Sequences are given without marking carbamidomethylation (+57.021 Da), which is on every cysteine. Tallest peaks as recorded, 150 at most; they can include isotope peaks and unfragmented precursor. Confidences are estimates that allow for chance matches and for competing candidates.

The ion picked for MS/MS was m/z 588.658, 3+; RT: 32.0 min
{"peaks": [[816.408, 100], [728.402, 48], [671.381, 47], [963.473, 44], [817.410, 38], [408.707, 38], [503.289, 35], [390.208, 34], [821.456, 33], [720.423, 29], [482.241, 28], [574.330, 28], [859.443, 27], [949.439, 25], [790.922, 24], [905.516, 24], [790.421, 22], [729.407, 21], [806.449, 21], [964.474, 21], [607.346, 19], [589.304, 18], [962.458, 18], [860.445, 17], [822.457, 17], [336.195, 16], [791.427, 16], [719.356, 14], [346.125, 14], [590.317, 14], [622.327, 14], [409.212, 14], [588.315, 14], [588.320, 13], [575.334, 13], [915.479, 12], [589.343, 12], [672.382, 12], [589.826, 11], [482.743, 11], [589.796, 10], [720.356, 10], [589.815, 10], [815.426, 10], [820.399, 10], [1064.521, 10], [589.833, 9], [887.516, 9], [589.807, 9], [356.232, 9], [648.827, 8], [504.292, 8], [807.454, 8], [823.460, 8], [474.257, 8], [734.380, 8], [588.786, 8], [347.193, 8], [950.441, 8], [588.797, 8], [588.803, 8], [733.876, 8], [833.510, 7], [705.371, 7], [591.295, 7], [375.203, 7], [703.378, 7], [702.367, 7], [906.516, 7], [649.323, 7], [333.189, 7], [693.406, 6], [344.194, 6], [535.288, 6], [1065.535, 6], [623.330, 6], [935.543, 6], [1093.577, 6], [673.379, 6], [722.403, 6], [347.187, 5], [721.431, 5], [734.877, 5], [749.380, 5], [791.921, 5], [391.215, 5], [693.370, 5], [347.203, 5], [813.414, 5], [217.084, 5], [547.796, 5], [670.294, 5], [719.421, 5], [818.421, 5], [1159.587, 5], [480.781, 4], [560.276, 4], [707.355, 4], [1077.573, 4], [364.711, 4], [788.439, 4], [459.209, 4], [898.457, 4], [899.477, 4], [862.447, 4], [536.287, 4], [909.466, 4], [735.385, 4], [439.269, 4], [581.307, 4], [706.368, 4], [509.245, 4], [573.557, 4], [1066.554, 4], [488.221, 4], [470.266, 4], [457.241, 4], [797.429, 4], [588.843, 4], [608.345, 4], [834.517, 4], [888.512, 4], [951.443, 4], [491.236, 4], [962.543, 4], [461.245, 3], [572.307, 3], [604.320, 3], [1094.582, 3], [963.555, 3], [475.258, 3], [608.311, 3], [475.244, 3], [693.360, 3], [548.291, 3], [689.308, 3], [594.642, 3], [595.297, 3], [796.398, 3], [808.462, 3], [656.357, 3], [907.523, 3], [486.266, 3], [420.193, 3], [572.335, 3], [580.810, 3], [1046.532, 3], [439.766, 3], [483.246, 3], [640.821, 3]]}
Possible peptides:
- AIIGIHNSVMGPALGGTR: 0.99
Mods: none; Molecular formula: C76H130N24O22S; Theoretical neutral mass: 1762.9512 Da; Explained intensity: 36%; Bonds covered: 14 of 17; Measured neutral mass: 1762.952 Da; Residues the ladder does not order: A1-I2, G16-R18
Annotated peaks:
333.189 y3
336.195 y7 2+
390.208 y4
391.215 y4 iso1
486.266 y5-NH3
503.289 y5
504.292 y5 iso1
574.330 y6
575.334 y6 iso1
622.327 b13-H2O 2+
648.827 y13 2+
649.323 y13 2+ iso1
671.381 y7
672.382 y7 iso1
673.379 y7 iso2
705.371 y14 2+
719.421 b7
728.402 y8
729.407 y8 iso1
733.876 y15 2+
734.380 y15 2+ iso1
734.877 y15 2+ iso2
735.385 y15 2+ iso3
788.439 b8-H2O
790.421 y16 2+
790.922 y16 2+ iso1
791.427 y16 2+ iso2
791.921 y16 2+ iso3
806.449 b8
807.454 b8 iso1
808.462 b8 iso2
859.443 y9
860.445 y9 iso1
887.516 b9-H2O
888.512 b9-H2O iso1
905.516 b9
906.516 b9 iso1
907.523 b9 iso2
1093.577 b11
1094.582 b11 iso1
1159.587 y12

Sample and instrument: Sampled organism(s): Flavobacterium sp. F52. Conditions of this sample: material: whole cells; medium: minimal A medium with glucose. Proteins were digested with trypsin. Acquisition was done on Orbitrap Fusion.